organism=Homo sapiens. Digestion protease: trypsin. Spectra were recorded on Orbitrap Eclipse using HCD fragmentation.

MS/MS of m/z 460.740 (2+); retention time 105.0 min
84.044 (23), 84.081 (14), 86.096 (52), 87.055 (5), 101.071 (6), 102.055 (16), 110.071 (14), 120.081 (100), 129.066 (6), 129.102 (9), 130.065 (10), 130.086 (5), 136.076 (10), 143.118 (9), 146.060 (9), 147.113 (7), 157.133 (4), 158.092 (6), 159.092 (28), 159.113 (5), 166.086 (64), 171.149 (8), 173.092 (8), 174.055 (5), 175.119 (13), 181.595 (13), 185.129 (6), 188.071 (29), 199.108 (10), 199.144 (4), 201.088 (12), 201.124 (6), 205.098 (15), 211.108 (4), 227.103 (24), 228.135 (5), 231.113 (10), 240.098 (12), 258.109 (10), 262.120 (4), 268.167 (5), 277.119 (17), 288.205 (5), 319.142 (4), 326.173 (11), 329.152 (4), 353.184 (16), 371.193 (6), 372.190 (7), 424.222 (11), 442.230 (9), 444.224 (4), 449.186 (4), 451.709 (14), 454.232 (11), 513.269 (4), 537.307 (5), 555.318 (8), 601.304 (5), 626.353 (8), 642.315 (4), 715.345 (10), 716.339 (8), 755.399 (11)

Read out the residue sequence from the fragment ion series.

Precursor record: m/z 460.740 | charge 2+ | neutral mass 919.465 Da.

The b ladder begins at 1.007 (a proton) and is read from the N-terminus:
b2 258.109: +257.102 = a mass that would fit A + W, or E + Q
b3 371.193: +113.084 = L/I
b4 442.230: +71.037 = A
b5 555.318: +113.088 = L/I
b6 626.353: +71.035 = A
b7 755.399: +129.046 = E
Beyond the last b ion, up to the whole peptide (MH+, less water): 147.06 = F

From these steps alone: {257.102}LALAEF. Leu and Ile weigh the same, so both are written L.

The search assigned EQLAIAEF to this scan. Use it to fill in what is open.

The gap of 257.102 is EQ, calculated 257.101.
The peptide's calculated mass is 919.465 Da.

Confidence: 99%
Fragment matches:
  166.086 y(1)
  258.109 b(2)
  371.193 b(3)
  442.230 b(4)
  555.318 b(5)
  626.353 b(6)
  755.399 b(7)
  277.119 y(2)-H2O
  240.098 b(2)-H2O
  353.184 b(3)-H2O
  424.222 b(4)-H2O
  537.307 b(5)-H2O
  102.055 a(1)
  157.133 internal-LA-CO
  173.092 internal-AE-CO
  185.129 internal-LA
  201.088 internal-AE
  84.044 imm(E-H2O)
  86.096 imm(L/I)
  101.071 imm(Q)
  120.081 imm(F)